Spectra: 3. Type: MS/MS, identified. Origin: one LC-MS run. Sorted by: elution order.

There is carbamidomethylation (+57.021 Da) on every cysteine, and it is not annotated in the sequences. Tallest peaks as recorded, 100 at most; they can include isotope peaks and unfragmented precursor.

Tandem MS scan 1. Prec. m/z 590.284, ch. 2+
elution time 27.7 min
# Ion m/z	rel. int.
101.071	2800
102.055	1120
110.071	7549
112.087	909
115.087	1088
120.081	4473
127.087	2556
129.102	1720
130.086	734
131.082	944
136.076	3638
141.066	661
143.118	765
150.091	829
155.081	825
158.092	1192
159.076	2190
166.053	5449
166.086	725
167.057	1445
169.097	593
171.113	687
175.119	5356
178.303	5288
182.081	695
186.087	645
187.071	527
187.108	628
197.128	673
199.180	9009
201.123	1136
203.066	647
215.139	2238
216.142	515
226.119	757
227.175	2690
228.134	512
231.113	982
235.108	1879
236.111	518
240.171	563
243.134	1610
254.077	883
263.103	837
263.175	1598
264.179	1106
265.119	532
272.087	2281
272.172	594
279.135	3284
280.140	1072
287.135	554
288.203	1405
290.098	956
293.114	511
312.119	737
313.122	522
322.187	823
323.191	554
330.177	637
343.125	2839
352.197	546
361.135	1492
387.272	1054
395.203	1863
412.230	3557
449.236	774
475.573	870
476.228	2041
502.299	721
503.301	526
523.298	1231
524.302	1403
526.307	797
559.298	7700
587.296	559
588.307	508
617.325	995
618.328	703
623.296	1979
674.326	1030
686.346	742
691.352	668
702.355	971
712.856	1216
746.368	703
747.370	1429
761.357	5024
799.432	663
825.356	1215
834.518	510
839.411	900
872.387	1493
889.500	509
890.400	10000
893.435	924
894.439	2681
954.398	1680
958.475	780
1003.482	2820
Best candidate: TGQFEDDVLR (strong, 90%)
Fragment matches: 101.071 is Q immonium, 102.055 is E immonium, 112.087 is R-NH3 immonium, 120.081 is F immonium, 131.082 is a2, 141.066 is b2-H2O, 158.092 is y1-NH3, 159.076 is b2, 175.119 is y1, 287.135 is b3, 288.203 is y2, 387.272 is y3, 502.299 is y4, 617.325 is y5, 618.328 is y5 M+1, 746.368 is y6, 893.435 is y7, 1003.482 is y8-H2O

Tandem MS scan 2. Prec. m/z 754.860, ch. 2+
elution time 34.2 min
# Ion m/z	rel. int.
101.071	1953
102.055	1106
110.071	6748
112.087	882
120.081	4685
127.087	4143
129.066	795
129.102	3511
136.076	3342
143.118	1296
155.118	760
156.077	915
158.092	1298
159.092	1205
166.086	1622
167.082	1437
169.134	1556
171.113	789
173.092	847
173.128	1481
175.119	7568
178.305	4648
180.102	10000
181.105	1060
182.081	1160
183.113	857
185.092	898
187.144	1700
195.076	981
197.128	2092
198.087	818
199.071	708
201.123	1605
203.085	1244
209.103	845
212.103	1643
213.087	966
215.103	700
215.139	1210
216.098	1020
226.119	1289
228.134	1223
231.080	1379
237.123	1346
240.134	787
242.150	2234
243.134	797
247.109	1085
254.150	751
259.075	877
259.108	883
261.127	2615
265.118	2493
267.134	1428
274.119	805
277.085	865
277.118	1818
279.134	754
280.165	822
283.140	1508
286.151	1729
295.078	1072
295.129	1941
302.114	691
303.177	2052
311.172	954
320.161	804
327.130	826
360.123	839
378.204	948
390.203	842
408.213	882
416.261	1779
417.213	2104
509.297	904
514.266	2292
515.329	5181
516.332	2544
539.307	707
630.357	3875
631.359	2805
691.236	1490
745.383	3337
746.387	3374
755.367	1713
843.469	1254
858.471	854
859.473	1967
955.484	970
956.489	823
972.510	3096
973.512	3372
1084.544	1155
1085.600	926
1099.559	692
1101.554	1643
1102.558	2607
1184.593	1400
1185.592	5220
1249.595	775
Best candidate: IM[+15.9949]M[+15.9949]ENIDDVLQR (very strong, 99%)
Fragment matches: 101.071 is Q immonium, 102.055 is E immonium, 112.087 is R-NH3 immonium, 158.092 is y1-NH3, 175.119 is y1, 197.128 is b2-CH4SO, 261.127 is b2, 286.151 is y2-NH3, 303.177 is y2, 416.261 is y3, 515.329 is y4, 516.332 is y4 M+1, 630.357 is y5, 631.359 is y5 M+1, 745.383 is y6, 858.471 is y7, 955.484 is y8-NH3, 956.489 is y8-NH3 M+1, 972.510 is y8, 973.512 is y8 M+1, 1101.554 is y9, 1184.593 is y10-CH4SO

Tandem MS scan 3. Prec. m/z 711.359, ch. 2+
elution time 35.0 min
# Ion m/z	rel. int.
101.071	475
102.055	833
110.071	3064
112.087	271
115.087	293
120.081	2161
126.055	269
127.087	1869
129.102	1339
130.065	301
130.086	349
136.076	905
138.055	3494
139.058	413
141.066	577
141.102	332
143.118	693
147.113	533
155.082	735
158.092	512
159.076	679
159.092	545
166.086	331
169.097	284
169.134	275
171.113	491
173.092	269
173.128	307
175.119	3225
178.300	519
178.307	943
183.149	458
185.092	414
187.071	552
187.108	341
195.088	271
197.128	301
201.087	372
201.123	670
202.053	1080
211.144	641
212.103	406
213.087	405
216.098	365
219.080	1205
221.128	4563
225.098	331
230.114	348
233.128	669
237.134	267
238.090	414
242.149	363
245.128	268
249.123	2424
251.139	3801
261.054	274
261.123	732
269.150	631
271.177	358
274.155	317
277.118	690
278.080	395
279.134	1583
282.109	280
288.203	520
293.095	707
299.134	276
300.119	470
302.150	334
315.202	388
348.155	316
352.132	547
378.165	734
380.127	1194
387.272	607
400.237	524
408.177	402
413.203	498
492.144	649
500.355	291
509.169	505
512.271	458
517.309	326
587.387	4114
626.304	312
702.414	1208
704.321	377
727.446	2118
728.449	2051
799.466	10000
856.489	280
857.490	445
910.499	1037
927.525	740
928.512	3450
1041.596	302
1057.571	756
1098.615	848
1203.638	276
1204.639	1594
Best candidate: AM[+15.9949]FEAEPILQTR (strong, 90%)
Fragment matches: 101.071 is Q immonium, 102.055 is E immonium, 112.087 is R-NH3 immonium, 120.081 is F immonium, 155.082 is b2-CH4SO, 158.092 is y1-NH3, 175.119 is y1, 219.080 is b2, 302.150 is b3-CH4SO, 517.309 is y4, 727.446 is y6, 856.489 is y7, 910.499 is y8-NH3, 927.525 is y8, 1203.638 is y10

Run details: The sample under study is from Scylla paramamosain. The proteins had been digested by trypsin. Fragmentation was carried out by HCD, with Orbitrap Fusion Lumos as the instrument.